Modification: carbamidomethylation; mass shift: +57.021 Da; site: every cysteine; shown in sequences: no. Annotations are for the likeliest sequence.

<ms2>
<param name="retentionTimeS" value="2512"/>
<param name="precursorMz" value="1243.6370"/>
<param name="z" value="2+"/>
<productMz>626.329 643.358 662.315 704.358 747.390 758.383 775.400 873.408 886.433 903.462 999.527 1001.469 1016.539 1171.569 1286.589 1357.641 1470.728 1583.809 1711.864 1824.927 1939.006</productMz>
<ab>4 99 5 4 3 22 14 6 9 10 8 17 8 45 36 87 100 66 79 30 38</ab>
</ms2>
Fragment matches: 626.329 = y6-NH3, 643.358 = y6, 662.315 = b6, 758.383 = y7, 775.400 = b7, 873.408 = y8, 886.433 = b8-NH3, 903.462 = b8, 999.527 = b9-NH3, 1001.469 = y9, 1016.539 = b9, 1171.569 = y11, 1286.589 = y12, 1357.641 = y13, 1470.728 = y14, 1583.809 = y15, 1711.864 = y16, 1824.927 = y17, 1939.006 = y18
Rank 1: AAELYNLQILADGIQDDPGNVTR
P(correct): 0.99
Calculated mass: 2485.2449 Da | Mass error: +5.9 ppm | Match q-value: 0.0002

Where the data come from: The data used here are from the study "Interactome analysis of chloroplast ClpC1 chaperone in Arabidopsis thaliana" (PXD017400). Sample species: Arabidopsis thaliana. Conditions of this sample: material: rosette leaf, StrepTactin affinity eluate. Peptides were generated by digestion with trypsin. MS instrument: Q Exactive.